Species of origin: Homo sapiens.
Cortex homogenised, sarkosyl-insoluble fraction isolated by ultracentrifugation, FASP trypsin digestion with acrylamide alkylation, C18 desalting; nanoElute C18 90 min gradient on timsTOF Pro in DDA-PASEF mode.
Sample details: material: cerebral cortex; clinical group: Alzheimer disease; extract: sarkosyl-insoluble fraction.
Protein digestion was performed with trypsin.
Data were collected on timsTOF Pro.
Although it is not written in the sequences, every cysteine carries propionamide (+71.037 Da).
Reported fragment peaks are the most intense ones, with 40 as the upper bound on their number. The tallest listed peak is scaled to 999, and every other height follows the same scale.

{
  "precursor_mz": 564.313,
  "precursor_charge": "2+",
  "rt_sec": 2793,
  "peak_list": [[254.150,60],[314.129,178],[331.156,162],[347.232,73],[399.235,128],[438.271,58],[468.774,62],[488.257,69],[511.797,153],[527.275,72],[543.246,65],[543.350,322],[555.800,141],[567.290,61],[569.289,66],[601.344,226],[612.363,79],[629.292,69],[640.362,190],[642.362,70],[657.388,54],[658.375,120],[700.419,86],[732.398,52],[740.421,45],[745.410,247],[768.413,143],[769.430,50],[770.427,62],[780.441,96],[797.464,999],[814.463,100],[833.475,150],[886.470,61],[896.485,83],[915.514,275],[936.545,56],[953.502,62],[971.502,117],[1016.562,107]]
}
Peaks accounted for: 488.257 [y4], 601.344 [y5], 700.419 [y6], 797.464 [y7], 399.235 [y7++], 331.156 [b2], 527.275 [b4], 640.362 [b5], 768.413 [b6], 896.485 [b7], 953.502 [b8], 780.441 [y7-NH3], 936.545 [y8-NH3], 468.774 [y8-NH3++], 314.129 [b2-NH3], 612.363 [a5], 740.421 [a6], 555.800 [precursor-NH3++], 438.271 [internal PVLQ]
Proposed sequence: CRPVLQQGR - very strong
Modified residues: only the fixed ones
Monoisotopic mass: 1126.6029 Da
Explained intensity: 56%
Bonds covered: 7 of 8
Protein match: Clathrin heavy chain 1 (CLTC, Q00610)
Species: Homo sapiens
Measured neutral mass: 1126.611 Da
Order not shown by the fragments: C1-R2